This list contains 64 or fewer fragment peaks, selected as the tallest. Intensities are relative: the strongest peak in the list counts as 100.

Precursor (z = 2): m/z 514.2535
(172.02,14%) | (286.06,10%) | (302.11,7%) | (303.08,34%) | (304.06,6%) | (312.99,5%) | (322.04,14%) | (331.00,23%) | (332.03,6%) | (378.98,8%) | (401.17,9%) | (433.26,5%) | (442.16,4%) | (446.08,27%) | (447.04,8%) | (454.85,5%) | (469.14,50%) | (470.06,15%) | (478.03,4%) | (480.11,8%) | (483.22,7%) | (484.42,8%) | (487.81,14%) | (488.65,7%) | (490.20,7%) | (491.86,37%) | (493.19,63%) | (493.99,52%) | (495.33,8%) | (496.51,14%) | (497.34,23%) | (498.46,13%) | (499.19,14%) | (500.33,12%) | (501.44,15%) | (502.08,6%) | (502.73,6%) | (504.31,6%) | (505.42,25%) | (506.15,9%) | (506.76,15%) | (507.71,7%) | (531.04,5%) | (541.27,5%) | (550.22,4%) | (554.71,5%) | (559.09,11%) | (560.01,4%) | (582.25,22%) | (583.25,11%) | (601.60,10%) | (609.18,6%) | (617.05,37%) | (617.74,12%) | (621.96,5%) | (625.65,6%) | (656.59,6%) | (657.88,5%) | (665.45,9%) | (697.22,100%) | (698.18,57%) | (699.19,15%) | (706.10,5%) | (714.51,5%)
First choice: (+57.02)-SWDIFFR - 0.80
Precursor neutral mass: 1026.492 Da
Assigned peaks:
| m/z | ion |
|---|---|
| 322.04 | y2 +FR |
| 469.14 | y3 +F |
| 582.25 | y4 +I |
| 697.22 | y5 +D |
| 442.16 | y6++ +W |
| 331.00 | b2 +(+57.02)-SW |
| 446.08 | b3 +D |
| 559.09 | b4 +I |
| 312.99 | b2-H2O |
| 303.08 | a2 |
| 505.42 | precursor-H2O++ |
| 447.04 | b3 13C |
| 470.06 | y3 13C |
| 560.01 | b4 13C |
| 583.25 | y4 13C |
| 698.18 | y5 13C |

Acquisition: Sample details: material: liver. Proteolytic enzyme: trypsin. Spectra were acquired by CID fragmentation. Expect fragment mass errors of up to 0.5 m/z.